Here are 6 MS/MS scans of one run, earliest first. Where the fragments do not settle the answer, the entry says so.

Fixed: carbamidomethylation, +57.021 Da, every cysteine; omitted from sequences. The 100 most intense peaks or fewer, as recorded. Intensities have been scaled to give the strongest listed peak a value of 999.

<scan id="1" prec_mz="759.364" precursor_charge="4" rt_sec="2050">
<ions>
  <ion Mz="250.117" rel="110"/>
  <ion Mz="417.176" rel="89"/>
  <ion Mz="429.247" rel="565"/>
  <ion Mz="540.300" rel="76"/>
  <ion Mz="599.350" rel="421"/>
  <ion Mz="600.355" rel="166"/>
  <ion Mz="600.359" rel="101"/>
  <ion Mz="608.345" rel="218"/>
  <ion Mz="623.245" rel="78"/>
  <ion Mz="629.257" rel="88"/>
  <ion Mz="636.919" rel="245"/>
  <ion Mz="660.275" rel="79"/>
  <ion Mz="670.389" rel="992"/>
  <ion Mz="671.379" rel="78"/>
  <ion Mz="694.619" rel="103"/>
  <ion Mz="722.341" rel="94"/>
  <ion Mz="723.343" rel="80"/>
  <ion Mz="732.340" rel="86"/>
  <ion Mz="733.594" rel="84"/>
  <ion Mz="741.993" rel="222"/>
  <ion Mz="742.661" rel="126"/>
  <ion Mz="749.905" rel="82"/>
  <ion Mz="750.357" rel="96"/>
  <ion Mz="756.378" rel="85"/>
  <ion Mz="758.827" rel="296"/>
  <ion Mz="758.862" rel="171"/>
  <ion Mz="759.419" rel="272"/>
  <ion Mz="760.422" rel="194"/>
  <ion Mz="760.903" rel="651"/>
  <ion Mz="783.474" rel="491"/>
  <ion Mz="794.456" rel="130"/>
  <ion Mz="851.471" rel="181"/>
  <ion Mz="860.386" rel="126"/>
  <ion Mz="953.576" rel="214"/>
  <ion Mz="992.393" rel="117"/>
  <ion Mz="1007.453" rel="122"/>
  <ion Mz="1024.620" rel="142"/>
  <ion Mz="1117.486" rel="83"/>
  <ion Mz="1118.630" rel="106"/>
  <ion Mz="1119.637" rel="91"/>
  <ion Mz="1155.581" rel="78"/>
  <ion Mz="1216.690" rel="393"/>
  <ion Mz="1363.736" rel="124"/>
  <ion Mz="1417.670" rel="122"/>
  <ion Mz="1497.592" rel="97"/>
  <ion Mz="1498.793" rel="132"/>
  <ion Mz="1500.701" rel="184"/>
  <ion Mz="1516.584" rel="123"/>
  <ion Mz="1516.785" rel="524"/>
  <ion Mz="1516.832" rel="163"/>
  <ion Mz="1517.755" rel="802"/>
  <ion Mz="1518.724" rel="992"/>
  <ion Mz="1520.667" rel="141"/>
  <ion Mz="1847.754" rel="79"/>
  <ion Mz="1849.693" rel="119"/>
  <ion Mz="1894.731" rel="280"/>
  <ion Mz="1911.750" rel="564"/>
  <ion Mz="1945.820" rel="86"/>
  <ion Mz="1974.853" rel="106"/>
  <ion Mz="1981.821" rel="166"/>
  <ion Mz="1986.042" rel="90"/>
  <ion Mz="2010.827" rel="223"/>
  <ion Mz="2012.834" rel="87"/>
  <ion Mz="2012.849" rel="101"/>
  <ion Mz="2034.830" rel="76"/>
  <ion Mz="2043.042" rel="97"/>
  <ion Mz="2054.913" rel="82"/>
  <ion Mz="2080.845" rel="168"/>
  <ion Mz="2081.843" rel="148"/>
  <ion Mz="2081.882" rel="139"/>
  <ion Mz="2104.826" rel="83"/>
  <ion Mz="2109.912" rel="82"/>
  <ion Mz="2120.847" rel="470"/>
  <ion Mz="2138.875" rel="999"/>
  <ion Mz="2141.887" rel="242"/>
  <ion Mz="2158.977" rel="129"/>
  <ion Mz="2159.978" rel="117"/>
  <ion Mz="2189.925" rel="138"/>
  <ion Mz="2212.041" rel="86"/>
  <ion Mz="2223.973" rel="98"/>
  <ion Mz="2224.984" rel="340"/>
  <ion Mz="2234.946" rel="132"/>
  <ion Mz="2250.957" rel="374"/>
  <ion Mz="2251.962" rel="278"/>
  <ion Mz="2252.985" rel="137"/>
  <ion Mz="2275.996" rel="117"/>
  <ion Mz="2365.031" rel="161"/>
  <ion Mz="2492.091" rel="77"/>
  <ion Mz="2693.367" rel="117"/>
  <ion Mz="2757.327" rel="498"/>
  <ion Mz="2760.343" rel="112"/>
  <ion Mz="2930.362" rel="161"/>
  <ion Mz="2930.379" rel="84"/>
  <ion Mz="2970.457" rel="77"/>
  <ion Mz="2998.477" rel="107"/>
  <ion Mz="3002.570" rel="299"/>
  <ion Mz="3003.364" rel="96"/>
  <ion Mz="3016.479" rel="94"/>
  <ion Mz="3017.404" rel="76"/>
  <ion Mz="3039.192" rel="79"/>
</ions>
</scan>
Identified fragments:
m/z 250.117: a2
m/z 429.247: y4
m/z 599.350: y6
m/z 600.355: y6 isotope
m/z 600.359: y6 isotope
m/z 670.389: y7
m/z 694.619: b19+++
m/z 783.474: y8
m/z 953.576: y10
m/z 992.393: b8
m/z 1024.620: y11
m/z 1117.486: b21-H2O++
m/z 1847.754: b17-CH4SO
m/z 1894.731: b17-NH3
m/z 1911.750: b17
m/z 1986.042: y20
m/z 2010.827: b18
m/z 2043.042: y21
m/z 2081.882: b19
m/z 2120.847: b20-H2O
m/z 2138.875: b20
m/z 2234.946: b21-NH3
m/z 2365.031: b22
m/z 2757.327: y27
Proposed peptide: NYGNNHYEGPDAM[Oxidation]HGTHVAGIIAGLPQGK
Posterior probability: 0.90
Intensity explained: 36%
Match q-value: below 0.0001
Neutral mass: 3033.427 Da

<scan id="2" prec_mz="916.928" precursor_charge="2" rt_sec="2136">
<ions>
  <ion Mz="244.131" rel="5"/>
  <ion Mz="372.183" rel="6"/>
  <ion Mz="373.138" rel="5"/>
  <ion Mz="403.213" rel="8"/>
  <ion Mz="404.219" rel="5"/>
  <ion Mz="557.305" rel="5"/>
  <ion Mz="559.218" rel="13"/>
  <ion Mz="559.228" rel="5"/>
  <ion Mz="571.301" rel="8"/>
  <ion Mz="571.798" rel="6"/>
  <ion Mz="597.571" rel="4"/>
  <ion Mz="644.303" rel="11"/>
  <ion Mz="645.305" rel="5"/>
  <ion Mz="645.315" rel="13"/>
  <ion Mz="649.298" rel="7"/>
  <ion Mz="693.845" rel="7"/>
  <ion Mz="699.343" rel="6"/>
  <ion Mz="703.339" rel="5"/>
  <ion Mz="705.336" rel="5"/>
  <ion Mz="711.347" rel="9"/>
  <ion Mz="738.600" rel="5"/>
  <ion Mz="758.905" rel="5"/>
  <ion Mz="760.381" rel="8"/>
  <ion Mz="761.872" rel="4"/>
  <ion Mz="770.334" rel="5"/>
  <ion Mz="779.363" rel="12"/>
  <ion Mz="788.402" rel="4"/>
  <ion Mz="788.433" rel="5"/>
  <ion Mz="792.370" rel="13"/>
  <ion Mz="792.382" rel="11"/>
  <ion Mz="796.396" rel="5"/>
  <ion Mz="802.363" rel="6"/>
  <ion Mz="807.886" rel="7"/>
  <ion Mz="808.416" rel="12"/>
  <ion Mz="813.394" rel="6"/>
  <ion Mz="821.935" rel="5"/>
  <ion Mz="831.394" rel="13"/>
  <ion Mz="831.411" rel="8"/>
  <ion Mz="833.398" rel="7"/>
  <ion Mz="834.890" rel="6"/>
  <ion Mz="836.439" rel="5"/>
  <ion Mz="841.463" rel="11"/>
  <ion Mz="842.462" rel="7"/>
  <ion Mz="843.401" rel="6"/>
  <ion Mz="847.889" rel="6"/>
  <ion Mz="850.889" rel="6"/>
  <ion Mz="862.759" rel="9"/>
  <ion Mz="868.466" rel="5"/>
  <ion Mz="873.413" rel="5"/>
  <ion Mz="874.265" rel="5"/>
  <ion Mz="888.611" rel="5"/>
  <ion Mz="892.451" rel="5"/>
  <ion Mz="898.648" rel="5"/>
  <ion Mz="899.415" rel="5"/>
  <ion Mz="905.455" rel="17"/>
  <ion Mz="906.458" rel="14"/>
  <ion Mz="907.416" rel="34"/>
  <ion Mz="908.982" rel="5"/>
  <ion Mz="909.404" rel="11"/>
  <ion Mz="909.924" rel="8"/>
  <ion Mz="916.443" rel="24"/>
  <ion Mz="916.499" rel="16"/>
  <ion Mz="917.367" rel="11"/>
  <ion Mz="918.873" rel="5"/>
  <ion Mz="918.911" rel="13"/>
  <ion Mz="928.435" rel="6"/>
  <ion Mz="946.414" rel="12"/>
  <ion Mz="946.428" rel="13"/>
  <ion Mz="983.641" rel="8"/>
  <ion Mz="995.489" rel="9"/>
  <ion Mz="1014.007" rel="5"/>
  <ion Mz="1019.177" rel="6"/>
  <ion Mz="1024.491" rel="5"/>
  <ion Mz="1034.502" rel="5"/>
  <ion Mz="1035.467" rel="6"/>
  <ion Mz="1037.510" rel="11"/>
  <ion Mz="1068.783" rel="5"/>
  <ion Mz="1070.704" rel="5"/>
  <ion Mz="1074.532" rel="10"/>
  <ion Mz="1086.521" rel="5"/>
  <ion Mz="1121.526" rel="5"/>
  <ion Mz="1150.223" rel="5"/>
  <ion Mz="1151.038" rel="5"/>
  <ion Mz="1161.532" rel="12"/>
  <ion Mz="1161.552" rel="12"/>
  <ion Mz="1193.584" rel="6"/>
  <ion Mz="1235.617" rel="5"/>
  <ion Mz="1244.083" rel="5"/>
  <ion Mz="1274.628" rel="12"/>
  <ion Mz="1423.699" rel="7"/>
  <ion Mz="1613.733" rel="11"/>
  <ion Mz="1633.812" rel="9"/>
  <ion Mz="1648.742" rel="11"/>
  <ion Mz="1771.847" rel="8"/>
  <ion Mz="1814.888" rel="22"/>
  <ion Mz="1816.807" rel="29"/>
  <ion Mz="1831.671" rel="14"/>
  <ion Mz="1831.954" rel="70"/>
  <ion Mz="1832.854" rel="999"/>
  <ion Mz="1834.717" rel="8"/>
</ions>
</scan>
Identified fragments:
m/z 403.213: y3
m/z 404.219: y3 isotope
m/z 559.218: b4
m/z 645.315: y6
m/z 831.394: y7
m/z 946.414: y8
m/z 1074.532: y9
m/z 1161.552: y10
m/z 1274.628: y11
Proposed peptide: WNEEISKDWGGQPMR
Posterior probability: 0.90
Intensity explained: 5%
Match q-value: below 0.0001
Neutral mass: 1831.841 Da

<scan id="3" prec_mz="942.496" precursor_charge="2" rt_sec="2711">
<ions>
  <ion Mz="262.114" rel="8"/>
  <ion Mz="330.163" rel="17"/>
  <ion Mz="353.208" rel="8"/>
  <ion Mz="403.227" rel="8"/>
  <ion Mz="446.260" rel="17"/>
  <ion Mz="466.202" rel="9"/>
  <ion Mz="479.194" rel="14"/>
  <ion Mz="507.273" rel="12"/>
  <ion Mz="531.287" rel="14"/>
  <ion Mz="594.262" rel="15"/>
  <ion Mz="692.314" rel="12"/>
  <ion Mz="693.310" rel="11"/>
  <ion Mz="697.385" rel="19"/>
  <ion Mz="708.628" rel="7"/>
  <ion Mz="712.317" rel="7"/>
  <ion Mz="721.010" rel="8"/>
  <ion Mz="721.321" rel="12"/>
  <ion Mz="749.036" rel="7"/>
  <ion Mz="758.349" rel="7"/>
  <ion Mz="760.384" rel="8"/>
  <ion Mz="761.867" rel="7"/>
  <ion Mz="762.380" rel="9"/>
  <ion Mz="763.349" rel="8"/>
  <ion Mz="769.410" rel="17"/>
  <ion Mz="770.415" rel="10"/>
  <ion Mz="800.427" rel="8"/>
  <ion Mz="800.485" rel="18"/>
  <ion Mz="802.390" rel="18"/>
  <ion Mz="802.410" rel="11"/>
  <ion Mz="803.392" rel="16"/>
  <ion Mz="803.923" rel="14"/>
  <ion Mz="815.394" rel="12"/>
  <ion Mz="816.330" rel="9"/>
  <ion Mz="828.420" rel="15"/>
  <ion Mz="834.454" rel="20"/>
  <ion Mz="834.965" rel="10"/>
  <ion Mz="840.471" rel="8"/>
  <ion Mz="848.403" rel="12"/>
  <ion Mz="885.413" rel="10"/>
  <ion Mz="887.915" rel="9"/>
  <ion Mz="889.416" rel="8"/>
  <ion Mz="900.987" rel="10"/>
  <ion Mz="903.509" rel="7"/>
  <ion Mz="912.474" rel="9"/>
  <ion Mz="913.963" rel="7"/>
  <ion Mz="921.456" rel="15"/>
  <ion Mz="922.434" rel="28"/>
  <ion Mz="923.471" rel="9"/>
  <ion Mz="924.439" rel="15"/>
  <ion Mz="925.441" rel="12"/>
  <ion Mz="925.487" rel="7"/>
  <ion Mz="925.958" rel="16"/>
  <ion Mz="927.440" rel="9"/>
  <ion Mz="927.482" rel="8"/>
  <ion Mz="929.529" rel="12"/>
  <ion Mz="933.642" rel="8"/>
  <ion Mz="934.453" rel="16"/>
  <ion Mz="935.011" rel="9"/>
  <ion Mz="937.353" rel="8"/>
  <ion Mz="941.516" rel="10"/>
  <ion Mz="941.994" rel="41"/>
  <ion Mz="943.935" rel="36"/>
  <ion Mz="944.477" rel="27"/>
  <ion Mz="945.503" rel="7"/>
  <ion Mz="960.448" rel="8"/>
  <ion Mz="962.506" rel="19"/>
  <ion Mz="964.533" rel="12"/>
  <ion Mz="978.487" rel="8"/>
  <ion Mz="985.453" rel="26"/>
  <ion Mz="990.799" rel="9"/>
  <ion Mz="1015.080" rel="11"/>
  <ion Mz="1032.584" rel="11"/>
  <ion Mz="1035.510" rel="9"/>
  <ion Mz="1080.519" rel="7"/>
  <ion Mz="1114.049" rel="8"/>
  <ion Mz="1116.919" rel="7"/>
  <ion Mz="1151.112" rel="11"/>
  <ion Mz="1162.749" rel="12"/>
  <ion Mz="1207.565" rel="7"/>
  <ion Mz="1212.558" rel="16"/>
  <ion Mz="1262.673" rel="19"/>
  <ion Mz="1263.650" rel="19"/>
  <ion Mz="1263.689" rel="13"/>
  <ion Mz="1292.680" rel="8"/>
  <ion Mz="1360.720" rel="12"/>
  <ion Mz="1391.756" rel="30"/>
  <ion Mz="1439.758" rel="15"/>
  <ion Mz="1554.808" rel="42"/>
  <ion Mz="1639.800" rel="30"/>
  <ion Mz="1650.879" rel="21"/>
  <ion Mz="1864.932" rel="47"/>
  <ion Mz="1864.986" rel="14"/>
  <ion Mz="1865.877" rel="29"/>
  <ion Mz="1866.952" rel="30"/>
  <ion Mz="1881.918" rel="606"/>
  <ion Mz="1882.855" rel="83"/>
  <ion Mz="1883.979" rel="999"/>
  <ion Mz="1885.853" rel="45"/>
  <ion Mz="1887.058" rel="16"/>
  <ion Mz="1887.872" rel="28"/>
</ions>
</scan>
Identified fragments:
m/z 330.163: b3
m/z 446.260: y4
m/z 769.410: y13-NH3++
m/z 800.485: y7
m/z 834.454: y14++
m/z 929.529: y8
m/z 1212.558: b10
m/z 1263.650: y11
m/z 1391.756: y12
m/z 1554.808: y13
m/z 1650.879: y14-NH3
m/z 1883.979: prec
Proposed peptide: TDLYKGNYEQLIEGIK
Posterior probability: 0.90
Intensity explained: 40%
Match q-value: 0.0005
Neutral mass: 1882.977 Da

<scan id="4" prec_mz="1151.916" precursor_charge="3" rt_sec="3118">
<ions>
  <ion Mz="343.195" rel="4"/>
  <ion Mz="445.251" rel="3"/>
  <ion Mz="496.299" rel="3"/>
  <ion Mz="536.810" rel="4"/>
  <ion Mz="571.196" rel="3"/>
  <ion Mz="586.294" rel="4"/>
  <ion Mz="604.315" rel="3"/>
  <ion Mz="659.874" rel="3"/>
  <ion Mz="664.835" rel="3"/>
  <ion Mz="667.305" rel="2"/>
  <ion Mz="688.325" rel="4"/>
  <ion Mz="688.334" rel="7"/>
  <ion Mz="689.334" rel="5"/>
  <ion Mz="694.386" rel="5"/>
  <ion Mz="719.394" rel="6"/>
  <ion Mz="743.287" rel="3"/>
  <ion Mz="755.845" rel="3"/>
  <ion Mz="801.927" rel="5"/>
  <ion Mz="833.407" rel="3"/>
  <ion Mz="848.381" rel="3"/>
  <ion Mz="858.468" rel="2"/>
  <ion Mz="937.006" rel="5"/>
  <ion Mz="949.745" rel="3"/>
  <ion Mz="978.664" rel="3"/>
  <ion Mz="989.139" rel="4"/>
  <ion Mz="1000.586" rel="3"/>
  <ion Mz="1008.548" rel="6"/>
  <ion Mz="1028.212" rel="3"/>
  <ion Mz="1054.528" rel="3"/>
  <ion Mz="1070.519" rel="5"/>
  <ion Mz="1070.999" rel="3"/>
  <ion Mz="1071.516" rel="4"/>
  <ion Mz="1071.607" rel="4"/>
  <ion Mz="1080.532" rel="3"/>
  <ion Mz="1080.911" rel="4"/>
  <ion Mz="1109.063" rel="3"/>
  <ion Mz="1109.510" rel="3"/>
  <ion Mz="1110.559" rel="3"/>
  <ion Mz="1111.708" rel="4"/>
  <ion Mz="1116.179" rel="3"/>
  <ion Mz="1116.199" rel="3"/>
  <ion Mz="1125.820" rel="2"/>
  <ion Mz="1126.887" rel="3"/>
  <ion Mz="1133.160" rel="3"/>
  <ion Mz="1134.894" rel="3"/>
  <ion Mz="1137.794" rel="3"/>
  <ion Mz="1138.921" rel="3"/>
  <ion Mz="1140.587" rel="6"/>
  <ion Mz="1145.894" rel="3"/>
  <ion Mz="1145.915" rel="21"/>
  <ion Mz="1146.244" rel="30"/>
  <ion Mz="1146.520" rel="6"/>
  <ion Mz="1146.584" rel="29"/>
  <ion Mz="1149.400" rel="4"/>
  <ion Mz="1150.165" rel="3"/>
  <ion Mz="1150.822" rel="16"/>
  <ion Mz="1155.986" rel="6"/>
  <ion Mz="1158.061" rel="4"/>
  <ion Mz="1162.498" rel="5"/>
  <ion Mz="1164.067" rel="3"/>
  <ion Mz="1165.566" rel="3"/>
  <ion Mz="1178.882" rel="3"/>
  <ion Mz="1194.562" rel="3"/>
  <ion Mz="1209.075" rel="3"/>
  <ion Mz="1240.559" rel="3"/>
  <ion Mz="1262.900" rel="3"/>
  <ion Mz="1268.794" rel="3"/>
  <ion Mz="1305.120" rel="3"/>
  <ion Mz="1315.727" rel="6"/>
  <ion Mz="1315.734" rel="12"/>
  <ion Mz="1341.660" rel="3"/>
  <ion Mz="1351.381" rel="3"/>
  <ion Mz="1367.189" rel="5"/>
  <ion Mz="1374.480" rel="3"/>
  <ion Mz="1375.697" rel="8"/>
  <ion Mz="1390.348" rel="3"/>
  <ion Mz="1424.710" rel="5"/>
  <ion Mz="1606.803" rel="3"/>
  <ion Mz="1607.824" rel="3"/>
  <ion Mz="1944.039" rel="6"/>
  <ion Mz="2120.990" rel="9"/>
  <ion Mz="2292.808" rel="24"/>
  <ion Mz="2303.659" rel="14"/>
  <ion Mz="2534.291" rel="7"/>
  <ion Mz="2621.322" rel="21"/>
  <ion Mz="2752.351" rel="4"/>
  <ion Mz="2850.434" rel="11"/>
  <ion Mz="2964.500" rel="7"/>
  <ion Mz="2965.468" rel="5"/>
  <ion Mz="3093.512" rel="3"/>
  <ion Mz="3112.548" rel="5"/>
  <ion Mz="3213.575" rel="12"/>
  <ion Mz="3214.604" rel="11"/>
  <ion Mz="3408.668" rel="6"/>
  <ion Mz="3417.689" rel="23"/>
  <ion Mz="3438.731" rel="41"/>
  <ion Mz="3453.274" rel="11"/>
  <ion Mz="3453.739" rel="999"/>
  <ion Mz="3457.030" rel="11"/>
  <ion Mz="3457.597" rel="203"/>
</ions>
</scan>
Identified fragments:
m/z 343.195: b3
m/z 586.294: b5-H2O
m/z 604.315: b5
m/z 688.334: b6-NH3
m/z 689.334: b6-NH3 isotope
m/z 719.394: y6
m/z 833.407: b7
m/z 937.006: y18++
m/z 1000.586: y9
m/z 1071.607: y10
m/z 1145.915: prec-H2O+++
m/z 1146.244: prec-H2O+++ isotope
m/z 1146.584: prec-H2O+++ 2nd isotope
m/z 1315.734: y12
m/z 1606.803: y30++
m/z 1944.039: y19
m/z 2120.990: b20-H2O
m/z 2534.291: y24
m/z 2621.322: y25
m/z 2850.434: y27
m/z 2964.500: y28
m/z 3093.512: y29-H2O
m/z 3453.739: prec
Proposed peptide: QLTFNTQSNNQYAAGTLTNAPFAPIALTDKDK
Posterior probability: 0.60
Neutral mass: 3452.726 Da

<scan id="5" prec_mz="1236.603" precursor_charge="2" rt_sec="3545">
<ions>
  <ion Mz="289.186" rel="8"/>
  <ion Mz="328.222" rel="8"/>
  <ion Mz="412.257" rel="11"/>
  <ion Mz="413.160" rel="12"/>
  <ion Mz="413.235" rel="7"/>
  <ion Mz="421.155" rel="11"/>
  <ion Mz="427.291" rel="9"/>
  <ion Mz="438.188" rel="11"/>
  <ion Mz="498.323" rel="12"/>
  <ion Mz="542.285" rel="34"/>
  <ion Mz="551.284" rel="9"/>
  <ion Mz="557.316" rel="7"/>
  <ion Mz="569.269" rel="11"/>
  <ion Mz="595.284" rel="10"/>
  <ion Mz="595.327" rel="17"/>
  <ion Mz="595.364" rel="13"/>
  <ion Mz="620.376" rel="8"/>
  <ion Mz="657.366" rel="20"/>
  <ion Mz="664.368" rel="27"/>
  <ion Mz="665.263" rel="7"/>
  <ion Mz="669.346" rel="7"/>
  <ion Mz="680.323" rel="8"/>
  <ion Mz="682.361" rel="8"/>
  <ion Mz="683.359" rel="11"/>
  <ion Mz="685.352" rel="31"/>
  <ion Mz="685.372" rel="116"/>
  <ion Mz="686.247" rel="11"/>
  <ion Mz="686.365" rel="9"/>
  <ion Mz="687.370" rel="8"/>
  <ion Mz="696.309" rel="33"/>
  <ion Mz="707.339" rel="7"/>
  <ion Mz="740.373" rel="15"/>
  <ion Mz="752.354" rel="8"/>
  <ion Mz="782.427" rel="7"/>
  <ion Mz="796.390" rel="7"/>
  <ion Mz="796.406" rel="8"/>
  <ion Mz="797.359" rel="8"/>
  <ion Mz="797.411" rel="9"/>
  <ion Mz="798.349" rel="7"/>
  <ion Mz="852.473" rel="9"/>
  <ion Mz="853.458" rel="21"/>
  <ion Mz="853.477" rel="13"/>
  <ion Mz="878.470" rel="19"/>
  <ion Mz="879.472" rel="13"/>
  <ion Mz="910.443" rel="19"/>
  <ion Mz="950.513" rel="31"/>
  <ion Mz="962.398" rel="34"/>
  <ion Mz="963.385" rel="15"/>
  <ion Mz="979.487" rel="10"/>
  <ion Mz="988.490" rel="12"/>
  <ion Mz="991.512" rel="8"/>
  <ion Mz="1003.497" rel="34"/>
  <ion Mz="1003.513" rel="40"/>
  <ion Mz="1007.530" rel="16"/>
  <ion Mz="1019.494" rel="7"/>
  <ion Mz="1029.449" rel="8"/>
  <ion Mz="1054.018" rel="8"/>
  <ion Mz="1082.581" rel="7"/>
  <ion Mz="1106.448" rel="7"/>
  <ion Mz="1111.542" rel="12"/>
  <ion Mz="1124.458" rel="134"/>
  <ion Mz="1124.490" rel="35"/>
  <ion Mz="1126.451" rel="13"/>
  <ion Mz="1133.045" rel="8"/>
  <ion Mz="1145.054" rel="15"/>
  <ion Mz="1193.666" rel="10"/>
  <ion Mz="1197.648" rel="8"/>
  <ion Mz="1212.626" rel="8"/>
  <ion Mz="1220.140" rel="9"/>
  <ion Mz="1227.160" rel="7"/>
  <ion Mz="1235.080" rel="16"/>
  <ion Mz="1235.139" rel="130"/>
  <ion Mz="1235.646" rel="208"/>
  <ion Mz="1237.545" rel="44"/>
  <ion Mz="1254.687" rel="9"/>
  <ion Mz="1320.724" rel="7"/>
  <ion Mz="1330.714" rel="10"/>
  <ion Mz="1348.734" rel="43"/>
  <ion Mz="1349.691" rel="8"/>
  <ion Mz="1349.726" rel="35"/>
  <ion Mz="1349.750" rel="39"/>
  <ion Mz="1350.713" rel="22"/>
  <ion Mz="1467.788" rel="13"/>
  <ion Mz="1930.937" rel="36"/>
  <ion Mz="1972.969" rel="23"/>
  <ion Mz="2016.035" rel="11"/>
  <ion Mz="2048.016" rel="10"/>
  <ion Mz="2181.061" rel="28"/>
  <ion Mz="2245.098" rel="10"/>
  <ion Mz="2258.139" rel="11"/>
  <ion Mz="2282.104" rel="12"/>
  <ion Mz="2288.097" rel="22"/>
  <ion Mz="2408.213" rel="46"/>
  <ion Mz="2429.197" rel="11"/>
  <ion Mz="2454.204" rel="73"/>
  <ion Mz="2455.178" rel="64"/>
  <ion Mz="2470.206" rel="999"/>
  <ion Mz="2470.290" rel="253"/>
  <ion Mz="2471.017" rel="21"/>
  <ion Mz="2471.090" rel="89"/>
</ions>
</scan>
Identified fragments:
m/z 413.235: b4
m/z 542.285: b5
m/z 595.327: y5
m/z 682.361: y6
m/z 740.373: b7
m/z 796.406: y7
m/z 853.458: b8
m/z 910.443: y8
m/z 1930.937: y17
m/z 2288.097: y20
Proposed peptide: LAIDEPTLNM[Oxidation]TFSINNSPFFGK
Posterior probability: 0.90
Intensity explained: 5%
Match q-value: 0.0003
From protein: Large ribosomal subunit assembly factor BipA (typA, A0A3M7TIZ1)
Neutral mass: 2471.191 Da

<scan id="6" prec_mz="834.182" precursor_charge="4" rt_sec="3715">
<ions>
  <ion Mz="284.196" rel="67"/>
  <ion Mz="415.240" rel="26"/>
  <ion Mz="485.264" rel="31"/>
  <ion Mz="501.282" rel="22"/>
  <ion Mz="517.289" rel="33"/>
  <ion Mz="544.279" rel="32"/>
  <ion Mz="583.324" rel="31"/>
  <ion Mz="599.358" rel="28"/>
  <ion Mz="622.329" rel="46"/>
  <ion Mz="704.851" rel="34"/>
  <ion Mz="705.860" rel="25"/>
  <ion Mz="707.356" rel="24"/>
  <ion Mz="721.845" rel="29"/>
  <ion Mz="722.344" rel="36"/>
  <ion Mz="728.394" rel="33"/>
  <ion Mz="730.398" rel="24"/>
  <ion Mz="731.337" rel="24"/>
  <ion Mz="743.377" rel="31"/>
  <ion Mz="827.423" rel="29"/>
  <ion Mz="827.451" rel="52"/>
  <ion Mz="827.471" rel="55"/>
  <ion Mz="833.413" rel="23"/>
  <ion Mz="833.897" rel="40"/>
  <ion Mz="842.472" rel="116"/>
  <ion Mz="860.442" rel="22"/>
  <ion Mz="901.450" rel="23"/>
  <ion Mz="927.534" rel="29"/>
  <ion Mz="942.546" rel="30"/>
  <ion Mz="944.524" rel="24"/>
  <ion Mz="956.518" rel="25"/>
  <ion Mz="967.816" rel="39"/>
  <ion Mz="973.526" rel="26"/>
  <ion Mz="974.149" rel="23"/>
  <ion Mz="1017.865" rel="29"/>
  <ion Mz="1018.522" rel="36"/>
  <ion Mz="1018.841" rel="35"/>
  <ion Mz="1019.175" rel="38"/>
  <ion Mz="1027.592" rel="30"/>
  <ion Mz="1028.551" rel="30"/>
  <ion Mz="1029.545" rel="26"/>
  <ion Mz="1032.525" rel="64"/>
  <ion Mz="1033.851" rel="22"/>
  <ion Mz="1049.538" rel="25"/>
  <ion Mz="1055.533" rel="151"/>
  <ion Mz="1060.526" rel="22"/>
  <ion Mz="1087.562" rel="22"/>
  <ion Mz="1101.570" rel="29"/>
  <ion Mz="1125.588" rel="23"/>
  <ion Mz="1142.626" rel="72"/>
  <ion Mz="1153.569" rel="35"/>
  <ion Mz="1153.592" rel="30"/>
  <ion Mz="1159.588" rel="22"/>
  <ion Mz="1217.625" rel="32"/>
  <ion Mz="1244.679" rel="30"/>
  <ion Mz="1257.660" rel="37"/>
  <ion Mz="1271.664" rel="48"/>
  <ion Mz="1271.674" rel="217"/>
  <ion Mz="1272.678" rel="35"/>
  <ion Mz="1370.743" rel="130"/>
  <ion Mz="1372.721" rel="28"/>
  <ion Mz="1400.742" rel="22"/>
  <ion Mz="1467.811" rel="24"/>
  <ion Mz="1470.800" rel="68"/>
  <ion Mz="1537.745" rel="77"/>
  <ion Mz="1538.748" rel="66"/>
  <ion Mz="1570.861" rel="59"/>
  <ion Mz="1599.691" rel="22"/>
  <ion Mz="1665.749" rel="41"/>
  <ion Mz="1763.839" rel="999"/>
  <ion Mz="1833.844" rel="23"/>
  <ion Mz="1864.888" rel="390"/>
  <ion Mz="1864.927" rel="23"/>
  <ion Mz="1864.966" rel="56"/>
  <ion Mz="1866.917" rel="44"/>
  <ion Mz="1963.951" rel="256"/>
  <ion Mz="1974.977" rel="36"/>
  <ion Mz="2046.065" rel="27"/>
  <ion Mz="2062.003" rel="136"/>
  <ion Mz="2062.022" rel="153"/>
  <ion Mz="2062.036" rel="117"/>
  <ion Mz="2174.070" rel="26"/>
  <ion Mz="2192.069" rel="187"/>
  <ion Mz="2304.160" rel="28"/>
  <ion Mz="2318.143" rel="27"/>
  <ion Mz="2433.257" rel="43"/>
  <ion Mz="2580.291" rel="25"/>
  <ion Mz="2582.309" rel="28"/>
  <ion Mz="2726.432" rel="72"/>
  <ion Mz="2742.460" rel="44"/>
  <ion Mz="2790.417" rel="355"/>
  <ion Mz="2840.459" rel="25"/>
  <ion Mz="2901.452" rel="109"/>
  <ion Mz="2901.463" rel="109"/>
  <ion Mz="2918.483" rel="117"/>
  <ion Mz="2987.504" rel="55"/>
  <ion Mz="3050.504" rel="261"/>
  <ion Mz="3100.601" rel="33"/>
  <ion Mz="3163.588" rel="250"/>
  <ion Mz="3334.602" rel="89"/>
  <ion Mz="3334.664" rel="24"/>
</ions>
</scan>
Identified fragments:
m/z 284.196: b3
m/z 415.240: b4
m/z 544.279: b5
m/z 599.358: int. PIM[Oxidation]KL
m/z 704.851: y12++
m/z 730.398: y6
m/z 901.450: b8
m/z 942.546: y8
m/z 1142.626: b10
m/z 1271.674: b11
m/z 1272.678: b11 isotope
m/z 1370.743: b12
m/z 1537.745: y13
m/z 1538.748: y13 isotope
m/z 1570.861: b14
m/z 1763.839: y15
m/z 1864.888: y16
m/z 1963.951: y17
m/z 2174.070: y19-H2O
m/z 2192.069: y19
m/z 2433.257: y21
m/z 2580.291: y22
m/z 2726.432: y24-CH4SO
m/z 2790.417: y24
m/z 2901.452: y25-H2O
m/z 3050.504: y26
m/z 3163.588: y27
Proposed peptide: AVIMEPIM[Oxidation]KLEVVTPEEYMGDIVGDLNRR
Posterior probability: 0.99
Intensity explained: 56%
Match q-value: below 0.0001
From protein: Elongation factor G (fusA, A0A3M7LG00)
Neutral mass: 3332.699 Da

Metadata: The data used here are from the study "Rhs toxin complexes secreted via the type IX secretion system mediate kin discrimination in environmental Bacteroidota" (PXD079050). Origin (species): Chryseobacterium nematophagum. Sample details: material: culture supernatant (secreted proteins); time: overnight culture; extract: TCA precipitation. Peptides were produced with trypsin as the protease. The spectra were recorded on timsTOF HT.